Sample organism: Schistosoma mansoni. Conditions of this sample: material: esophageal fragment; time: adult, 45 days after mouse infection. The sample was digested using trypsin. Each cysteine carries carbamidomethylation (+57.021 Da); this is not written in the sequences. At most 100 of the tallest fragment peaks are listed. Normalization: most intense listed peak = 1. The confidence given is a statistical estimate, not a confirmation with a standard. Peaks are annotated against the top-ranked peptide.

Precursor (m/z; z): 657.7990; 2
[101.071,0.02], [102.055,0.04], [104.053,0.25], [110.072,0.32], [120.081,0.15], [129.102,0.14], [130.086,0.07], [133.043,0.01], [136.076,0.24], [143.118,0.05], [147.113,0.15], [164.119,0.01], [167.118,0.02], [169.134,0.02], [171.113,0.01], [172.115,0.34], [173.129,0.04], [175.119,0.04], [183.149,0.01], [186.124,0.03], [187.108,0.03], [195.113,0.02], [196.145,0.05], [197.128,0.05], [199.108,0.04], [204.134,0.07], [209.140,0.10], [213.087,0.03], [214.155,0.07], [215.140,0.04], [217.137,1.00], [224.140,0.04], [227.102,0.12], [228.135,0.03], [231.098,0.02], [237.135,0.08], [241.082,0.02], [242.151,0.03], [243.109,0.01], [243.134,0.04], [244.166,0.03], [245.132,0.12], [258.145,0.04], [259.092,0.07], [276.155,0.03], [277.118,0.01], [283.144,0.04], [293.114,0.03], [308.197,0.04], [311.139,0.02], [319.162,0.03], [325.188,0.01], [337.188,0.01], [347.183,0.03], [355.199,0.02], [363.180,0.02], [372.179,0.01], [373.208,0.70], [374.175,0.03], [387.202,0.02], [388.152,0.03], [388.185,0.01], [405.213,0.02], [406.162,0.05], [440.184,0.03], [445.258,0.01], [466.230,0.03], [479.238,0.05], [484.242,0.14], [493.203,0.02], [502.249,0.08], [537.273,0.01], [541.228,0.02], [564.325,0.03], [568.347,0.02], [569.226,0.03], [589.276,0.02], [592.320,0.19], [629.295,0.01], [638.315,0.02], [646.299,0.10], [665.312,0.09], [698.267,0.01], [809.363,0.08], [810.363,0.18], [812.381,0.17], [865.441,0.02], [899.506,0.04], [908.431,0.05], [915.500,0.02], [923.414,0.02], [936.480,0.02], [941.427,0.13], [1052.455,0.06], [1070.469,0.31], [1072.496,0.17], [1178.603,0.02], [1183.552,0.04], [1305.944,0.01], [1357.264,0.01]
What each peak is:
| m/z | ion |
|---|---|
| 102.055 | imm(E) |
| 104.053 | imm(M) |
| 120.081 | imm(F) |
| 129.102 | y1-18 |
| 130.086 | y1-17 |
| 136.076 | imm(Y) |
| 147.113 | y1 |
| 199.108 | EP-28 internal |
| 215.140 | IE-28 internal |
| 217.137 | a2 |
| 227.102 | EP internal |
| 231.098 | EE-28 internal |
| 241.082 | EE-18 internal |
| 243.134 | IE internal |
| 245.132 | b2 |
| 258.145 | y2-18 |
| 259.092 | EE internal |
| 276.155 | y2 |
| 277.118 | EF internal |
| 283.144 | FY-28 internal |
| 293.114 | YE internal |
| 311.139 | FY internal |
| 355.199 | y3-18 |
| 372.179 | IEE internal |
| 373.208 | y3 |
| 374.175 | b3 |
| 388.152 | EEF-18 internal |
| 406.162 | EEF internal |
| 440.184 | EFY internal |
| 484.242 | y4-18 |
| 502.249 | y4 |
| 569.226 | EEFY internal |
| 665.312 | y5 |
| 812.381 | y6 |
| 923.414 | y7-18 |
| 941.427 | y7 |
| 1052.455 | y8-18 |
| 1070.469 | y8 |
| 1183.552 | y9 |
Rank 1: MIEEFYEPEK
Certainty: 99%
Mods: none
Molecular formula: C60H87N11O20S
Precursor mass error: -1.1 ppm
Matched intensity: 61%
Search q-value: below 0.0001
Source protein: Putative phosphoglucomutase (A0A3Q0KIP8)
Observed mass: 1313.583 Da
Likely also present: QLYVYGPEGMR (2+), giving y1 175.119, b2 242.151, y3 363.180, b3 405.213, y5 589.276, y6 646.299, y7 809.363, y8 908.431